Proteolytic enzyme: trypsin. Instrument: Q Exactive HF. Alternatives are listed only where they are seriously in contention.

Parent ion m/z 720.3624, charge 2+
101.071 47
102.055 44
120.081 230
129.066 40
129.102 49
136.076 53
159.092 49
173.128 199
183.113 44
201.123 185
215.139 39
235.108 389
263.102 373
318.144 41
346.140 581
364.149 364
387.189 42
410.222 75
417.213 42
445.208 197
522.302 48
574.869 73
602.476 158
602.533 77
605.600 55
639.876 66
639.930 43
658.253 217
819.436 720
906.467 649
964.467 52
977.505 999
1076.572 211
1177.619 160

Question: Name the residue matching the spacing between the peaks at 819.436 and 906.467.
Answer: They sit 87.031 apart, and that matches serine (S) (residue mass 87.032).

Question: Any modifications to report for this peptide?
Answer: No modifications to list.

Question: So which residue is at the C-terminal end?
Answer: R (arginine).

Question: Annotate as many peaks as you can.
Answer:
m/z 102.06: imm E
m/z 120.08: imm F
m/z 173.13: int(TV-CO)
m/z 183.11: int(TV-H2O)
m/z 201.12: int(TV)
m/z 235.11: a2
m/z 263.10: b2
m/z 346.14: b3-H2O
m/z 364.15: b3
m/z 410.22: y7^2
m/z 445.21: b4-H2O
m/z 522.30: y4
m/z 819.44: y7
m/z 906.47: y8
m/z 977.51: y9
m/z 1076.57: y10
m/z 1177.62: y11

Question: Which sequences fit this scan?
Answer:
  DFTVASPAEFVTR, 0.99

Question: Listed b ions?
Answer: b2 and b3.

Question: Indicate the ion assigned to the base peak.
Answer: The annotation at m/z 977.505 is y9, which stands for the last 9 residues (ASPAEFVTR), charge 1+.

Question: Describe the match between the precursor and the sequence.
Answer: Theoretical m/z = 720.3619, thus error = +0.7 ppm.